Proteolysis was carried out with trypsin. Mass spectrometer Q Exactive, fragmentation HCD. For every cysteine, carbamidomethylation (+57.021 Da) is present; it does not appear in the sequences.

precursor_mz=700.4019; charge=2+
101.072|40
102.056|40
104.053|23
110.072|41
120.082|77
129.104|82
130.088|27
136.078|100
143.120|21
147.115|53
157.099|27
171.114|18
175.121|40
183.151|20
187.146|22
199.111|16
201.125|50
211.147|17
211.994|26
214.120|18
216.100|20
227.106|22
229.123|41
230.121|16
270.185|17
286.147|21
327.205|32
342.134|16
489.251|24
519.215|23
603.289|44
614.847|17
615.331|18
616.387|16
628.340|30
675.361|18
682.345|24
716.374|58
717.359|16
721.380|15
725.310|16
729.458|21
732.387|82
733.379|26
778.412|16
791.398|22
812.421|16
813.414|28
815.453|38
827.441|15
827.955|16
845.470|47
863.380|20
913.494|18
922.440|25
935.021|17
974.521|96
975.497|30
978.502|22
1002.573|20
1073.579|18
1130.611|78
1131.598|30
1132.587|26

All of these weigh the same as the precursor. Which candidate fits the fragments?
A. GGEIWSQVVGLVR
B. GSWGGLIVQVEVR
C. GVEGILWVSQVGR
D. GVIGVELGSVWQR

D
Matches among the b and y ions: 1 for A, 1 for B, 2 for C and 11 for D.

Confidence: 0.99
Peak annotations:
| m/z | ion |
|---|---|
| 101.072 | imm. Q |
| 102.056 | imm. E |
| 129.104 | a2 |
| 157.099 | b2 |
| 175.121 | y1 |
| 270.185 | b3 |
| 286.147 | y2-NH3 |
| 327.205 | b4 |
| 489.251 | y3 |
| 675.361 | y5 |
| 732.387 | y6 |
| 845.470 | y7 |
| 974.521 | y8 |
| 1073.579 | y9 |
| 1130.611 | y10 |